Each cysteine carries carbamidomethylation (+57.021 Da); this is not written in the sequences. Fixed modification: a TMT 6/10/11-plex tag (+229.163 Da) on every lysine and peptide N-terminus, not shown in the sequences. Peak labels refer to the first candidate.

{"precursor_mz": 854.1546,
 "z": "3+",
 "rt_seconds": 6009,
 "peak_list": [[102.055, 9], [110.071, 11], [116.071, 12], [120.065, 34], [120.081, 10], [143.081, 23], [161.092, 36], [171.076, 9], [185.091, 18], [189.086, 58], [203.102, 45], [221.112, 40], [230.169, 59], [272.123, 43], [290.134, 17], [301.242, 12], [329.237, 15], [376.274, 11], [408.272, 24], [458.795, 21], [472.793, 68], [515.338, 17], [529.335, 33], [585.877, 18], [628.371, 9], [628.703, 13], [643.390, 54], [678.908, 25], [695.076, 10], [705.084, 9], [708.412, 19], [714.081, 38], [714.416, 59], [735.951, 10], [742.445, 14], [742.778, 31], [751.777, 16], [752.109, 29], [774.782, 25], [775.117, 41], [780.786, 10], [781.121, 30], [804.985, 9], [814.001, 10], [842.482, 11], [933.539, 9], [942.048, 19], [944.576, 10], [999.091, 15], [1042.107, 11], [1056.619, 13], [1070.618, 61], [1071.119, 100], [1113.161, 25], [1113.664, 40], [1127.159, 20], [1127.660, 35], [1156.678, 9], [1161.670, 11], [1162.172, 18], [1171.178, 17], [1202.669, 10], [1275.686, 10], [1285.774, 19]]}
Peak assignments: y1 120.065, y2 221.112, y12 1275.686, b1 329.237, b3^2 408.272, b4 944.576, b4^2 472.793, b5^2 529.335, b6^2 585.877, b7 1285.774, b7^2 643.390, b8^2 678.908, b12^2 942.048, b14^2 1042.107, b15^2 1070.618, b16^2 1127.159, y1-18 102.055, y2-18 203.102, y3-18 290.134, b10-17^2 804.985, b12-17^2 933.539, b17-18^2 1161.670, b17-17^2 1162.172, a1 301.242, whole tag 230.169, b15^2 M+1 1071.119, b16^2 M+1 1127.660
Interpretation: VKEEIIDAIRQELSGISTT
Confidence: secure, 99%
PTMs: only the fixed ones
Elemental formula: C106[13C]8H196N26[15N]2O37
Intensity explained: 50%
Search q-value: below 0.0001
Protein match: Ena/VASP-like protein (Evl, P70429)
Residues: 396-414
Organism: Mus musculus
Observed mass: 2559.442 Da
Residues whose order the peaks leave open: K2-E3, I9-E12, L13-S14

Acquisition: Sample species: Mus musculus. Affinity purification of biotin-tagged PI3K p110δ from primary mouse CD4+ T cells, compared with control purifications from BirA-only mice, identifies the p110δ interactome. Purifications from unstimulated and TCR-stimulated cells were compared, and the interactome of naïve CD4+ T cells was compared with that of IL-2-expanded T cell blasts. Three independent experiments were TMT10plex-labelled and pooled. The sample: material: CD4+ T cell blasts; extract: streptavidin affinity purification; mixed: p110δ-AviTag vs control pull-down, unstimulated vs TCR-stimulated. Protein digestion was performed with trypsin. Fragmentation was carried out by HCD, with Q Exactive Plus as the instrument.